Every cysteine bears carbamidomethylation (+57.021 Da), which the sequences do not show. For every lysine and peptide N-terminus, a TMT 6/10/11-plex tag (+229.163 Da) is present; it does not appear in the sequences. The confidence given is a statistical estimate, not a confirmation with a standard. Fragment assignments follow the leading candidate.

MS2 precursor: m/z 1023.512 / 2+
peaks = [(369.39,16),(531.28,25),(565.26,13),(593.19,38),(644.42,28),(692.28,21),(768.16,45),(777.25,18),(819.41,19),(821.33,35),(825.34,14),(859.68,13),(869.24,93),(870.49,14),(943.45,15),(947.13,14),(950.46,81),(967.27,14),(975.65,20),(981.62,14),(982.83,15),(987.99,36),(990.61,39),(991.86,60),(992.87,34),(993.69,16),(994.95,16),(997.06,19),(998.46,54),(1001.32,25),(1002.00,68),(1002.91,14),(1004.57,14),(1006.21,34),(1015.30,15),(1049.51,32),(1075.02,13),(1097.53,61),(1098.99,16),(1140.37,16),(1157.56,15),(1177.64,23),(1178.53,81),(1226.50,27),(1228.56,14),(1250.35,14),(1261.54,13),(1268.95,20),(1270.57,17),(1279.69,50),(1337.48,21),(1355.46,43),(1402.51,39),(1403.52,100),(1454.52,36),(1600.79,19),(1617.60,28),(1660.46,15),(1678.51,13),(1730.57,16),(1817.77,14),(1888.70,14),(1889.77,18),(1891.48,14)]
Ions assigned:
1402.51 y(12)
531.28 b(3)
644.42 b(4)
1228.56 b(9)
1015.30 precursor-NH3++
Candidate peptides:
1. TVTLPENEDELEGTNR | 90%
Elemental formula: C82[13C]4H141N22[15N]O34
Calculated monoisotopic mass: 2045.0116 Da
Share of listed intensity explained: 7%
Backbone bonds with an ion: 3 of 15
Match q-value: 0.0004
From protein: DNA-directed RNA polymerase subunit beta (POLR2B, A0A0B8RVL1)
Measured neutral mass: 2045.009 Da
Order taken from the database: T1-T3, P5-D9, E10-R16

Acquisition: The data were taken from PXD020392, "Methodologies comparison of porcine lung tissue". Sample: Sus scrofa domesticus. Conditions of this sample: material: lung tissue; tmt mix: control and hydrogen sulfide inhalation lung samples; fraction: fraction 4. The enzyme used for digestion was trypsin. Data were collected with CID fragmentation on Orbitrap Fusion Lumos. MS2 resolution: low (0.5 m/z tolerance).